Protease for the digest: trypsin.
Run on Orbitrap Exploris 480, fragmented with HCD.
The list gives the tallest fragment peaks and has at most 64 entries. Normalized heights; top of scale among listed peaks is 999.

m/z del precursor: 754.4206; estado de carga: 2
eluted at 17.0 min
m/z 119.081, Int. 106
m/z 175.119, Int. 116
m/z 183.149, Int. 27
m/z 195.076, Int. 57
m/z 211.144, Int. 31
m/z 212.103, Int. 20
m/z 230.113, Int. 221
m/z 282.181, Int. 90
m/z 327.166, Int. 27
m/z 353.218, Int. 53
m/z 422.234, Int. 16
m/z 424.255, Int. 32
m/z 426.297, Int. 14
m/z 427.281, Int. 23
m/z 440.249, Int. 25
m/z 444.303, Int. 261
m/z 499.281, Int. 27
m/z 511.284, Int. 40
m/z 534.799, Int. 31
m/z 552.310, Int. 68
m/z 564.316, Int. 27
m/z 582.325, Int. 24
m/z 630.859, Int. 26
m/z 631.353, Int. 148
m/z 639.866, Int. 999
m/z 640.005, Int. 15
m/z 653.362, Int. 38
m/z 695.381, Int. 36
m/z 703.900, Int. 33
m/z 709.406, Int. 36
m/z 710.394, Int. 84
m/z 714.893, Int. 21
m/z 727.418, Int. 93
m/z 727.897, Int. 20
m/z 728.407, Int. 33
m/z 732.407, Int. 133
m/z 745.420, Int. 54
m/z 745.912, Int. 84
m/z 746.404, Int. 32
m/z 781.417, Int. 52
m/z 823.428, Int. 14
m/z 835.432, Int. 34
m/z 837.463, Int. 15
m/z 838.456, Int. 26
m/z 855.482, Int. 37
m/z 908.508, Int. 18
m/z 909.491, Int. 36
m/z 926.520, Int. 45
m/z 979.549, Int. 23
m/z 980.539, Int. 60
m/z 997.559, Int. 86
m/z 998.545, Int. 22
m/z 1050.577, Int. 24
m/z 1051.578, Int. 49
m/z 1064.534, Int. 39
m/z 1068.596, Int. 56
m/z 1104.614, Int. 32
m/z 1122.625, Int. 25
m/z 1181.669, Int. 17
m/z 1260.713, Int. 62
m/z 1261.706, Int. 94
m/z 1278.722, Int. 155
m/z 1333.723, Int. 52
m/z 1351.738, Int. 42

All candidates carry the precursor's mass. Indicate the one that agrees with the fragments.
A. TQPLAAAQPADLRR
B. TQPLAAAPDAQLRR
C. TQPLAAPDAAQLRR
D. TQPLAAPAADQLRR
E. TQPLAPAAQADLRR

TQPLAAAQPADLRR, option A.

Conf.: 99%
Peak labels: 175.119 y1, 183.149 int PL-CO, 211.144 int PL, 212.103 b2-H2O, 230.113 b2, 282.181 int PLA, 327.166 b3, 353.218 int PLAA, 422.234 b4-H2O, 424.255 int PLAAA, 426.297 y3-H2O, 427.281 y3-NH3, 440.249 b4, 444.303 y3, 499.281 y9++, 511.284 b5, 534.799 y10++, 552.310 int PLAAAQ, 564.316 b6-H2O, 582.325 b6, 630.859 y12-H2O++, 631.353 y12-NH3++, 639.866 y12++, 653.362 b7, 695.381 y13-NH3++, 703.900 y13++, 709.406 y6-H2O, 710.394 y6-NH3, 727.418 y6, 745.420 prec-H2O++, 745.912 prec-NH3++, 781.417 b8, 837.463 y7-H2O, 838.456 y7-NH3, 855.482 y7, 908.508 y8-H2O, 909.491 y8-NH3, 926.520 y8, 979.549 y9-H2O, 980.539 y9-NH3, 997.559 y9, 1050.577 y10-H2O, 1051.578 y10-NH3, 1064.534 b11, 1068.596 y10, 1181.669 y11, 1260.713 y12-H2O, 1261.706 y12-NH3, 1278.722 y12, 1333.723 b13